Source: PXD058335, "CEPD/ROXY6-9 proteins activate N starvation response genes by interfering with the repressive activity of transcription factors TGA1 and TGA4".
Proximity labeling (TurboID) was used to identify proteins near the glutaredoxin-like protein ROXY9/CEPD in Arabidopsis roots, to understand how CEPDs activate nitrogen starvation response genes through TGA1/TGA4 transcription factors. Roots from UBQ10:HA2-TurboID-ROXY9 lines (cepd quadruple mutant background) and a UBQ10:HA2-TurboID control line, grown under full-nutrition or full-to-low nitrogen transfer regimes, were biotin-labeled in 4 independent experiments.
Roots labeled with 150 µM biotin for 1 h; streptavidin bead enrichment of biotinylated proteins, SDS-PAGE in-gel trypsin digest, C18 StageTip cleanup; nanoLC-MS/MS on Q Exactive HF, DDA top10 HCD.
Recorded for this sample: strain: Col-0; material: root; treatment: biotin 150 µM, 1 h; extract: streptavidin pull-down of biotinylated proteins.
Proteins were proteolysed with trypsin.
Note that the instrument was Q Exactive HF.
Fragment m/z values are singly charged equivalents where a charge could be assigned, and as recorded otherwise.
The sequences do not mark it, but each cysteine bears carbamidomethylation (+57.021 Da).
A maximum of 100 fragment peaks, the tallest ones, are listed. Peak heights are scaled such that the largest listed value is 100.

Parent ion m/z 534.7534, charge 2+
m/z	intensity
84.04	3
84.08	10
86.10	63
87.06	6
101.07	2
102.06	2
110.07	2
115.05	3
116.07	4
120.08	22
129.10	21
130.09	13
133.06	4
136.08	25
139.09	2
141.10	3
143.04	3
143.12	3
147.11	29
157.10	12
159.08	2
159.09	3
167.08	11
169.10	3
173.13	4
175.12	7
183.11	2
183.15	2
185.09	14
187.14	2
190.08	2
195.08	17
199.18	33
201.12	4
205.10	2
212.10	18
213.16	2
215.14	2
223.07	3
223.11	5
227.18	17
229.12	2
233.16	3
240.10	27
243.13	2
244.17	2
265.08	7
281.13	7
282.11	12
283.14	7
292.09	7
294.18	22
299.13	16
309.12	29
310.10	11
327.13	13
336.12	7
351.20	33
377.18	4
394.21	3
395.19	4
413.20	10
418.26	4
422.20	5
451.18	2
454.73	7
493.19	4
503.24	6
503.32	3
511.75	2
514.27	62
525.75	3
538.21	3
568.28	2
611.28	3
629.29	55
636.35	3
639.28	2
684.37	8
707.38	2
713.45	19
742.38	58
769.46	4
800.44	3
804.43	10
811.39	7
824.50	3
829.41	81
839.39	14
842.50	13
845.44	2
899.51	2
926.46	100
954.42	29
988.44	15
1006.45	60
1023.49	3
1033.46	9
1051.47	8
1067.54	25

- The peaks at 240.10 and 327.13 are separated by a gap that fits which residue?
  That is a gap of 87.03, so it matches serine (S) (residue mass 87.03).

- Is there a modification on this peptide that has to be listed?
  The answer is yes: formylation on the N-terminus.

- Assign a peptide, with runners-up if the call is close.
  (+27.99)-NPSLDYGFK (confidence 85%) or other (confidence 15%)

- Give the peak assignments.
  m/z 147.11: y1
m/z 294.18: y2
m/z 351.20: y3
m/z 514.27: y4
m/z 629.29: y5
m/z 742.38: y6
m/z 829.41: y7
m/z 926.46: y8
m/z 143.04: b1
m/z 240.10: b2
m/z 327.13: b3
m/z 129.10: y1-18
m/z 130.09: y1-17
m/z 611.28: y5-18
m/z 811.39: y7-18
m/z 454.73: y8-18^2
m/z 223.07: b2-17
m/z 309.12: b3-18
m/z 310.10: b3-17
m/z 422.20: b4-18
m/z 538.21: b5-17
m/z 115.05: a1
m/z 212.10: a2
m/z 299.13: a3
m/z 525.75: parent-18^2
m/z 157.10: int PS-28
m/z 167.08: int PS-18
m/z 173.13: int SL-28
m/z 183.11: int SL-18
m/z 185.09: int PS
m/z 201.12: int SL
m/z 205.10: int GF
m/z 229.12: int LD
m/z 336.12: int DYG
m/z 413.20: int PSLD
m/z 84.08: imm K-17
m/z 86.10: imm L/I
m/z 87.06: imm N
m/z 120.08: imm F
m/z 136.08: imm Y

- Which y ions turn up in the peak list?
  y1, y2, y3, y4, y5, y6, y7 and y8.

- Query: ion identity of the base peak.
  The ion observed at m/z 926.46 is y8. It represents the last 8 residues (PSLDYGFK), charge 1+.

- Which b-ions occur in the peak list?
  b1, b2 and b3.